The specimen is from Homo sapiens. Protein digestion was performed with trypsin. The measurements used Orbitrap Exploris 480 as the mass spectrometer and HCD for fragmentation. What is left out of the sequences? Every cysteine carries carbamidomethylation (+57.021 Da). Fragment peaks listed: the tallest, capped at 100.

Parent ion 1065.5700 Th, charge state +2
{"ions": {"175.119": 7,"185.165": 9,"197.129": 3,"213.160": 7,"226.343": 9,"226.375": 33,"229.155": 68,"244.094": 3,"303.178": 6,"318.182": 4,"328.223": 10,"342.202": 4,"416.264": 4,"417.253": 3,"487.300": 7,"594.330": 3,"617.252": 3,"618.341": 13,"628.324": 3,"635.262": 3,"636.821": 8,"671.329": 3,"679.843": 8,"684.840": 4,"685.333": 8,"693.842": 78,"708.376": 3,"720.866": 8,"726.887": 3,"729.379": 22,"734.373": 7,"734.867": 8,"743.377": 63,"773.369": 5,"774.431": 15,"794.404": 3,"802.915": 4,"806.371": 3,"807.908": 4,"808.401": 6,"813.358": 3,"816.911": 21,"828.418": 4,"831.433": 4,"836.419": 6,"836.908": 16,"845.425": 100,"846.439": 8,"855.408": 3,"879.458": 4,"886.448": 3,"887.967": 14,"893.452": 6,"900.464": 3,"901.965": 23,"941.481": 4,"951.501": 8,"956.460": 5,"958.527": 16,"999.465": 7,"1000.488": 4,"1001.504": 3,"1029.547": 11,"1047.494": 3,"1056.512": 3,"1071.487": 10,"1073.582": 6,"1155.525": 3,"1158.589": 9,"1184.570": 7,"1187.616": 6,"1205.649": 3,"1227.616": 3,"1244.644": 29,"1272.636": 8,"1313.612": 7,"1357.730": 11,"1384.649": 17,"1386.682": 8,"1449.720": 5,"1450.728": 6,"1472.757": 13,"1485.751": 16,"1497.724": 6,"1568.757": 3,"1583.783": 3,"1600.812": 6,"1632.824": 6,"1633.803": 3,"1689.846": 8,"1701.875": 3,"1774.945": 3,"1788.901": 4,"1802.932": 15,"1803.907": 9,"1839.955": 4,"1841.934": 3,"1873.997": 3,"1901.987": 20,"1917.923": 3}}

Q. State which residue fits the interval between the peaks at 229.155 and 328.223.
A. Gap: 99.068 | Match: valine (V) | Residue mass: 99.068

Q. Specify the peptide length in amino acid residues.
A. Its length is 19 residues.

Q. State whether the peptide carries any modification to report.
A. No modifications to list.

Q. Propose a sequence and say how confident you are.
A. TELHLNHLAENNVFGIVPL
P(correct): 0.99

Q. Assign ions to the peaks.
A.
  229.155 y2 +PL
  328.223 y3 +V
  594.330 b5
  708.376 b6 +N
  845.425 b7 +H
  1029.547 b9 +LA
  1158.589 b10 +E
  1272.636 b11 +N
  636.821 b11^2+
  1386.682 b12 +N
  693.842 b12^2+
  1485.751 b13 +V
  743.377 b13^2+
  1632.824 b14 +F
  816.911 b14^2+
  1689.846 b15 +G
  1802.932 b16 +I
  901.965 b16^2+
  1901.987 b17 +V
  951.501 b17^2+
  941.481 b8-NH3
  684.840 b12-H2O^2+
  685.333 b12-NH3^2+
  734.373 b13-H2O^2+
  734.867 b13-NH3^2+
  807.908 b14-H2O^2+
  808.401 b14-NH3^2+
  836.419 b15-H2O^2+
  836.908 b15-NH3^2+
  893.452 b16-NH3^2+
  1244.644 a11
  1873.997 a17
  185.165 int IV-CO
  197.129 int VP
  213.160 int IV
  244.094 int EN
  318.182 int FGI
  417.253 int VFGI

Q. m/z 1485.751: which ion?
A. That's b13 at m/z 1485.751, in other words the first 13 residues (TELHLNHLAENNV), charge 1+.

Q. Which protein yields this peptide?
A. Unconventional myosin-XVIIIa (MYO18A, Q92614), residues 611 to 629.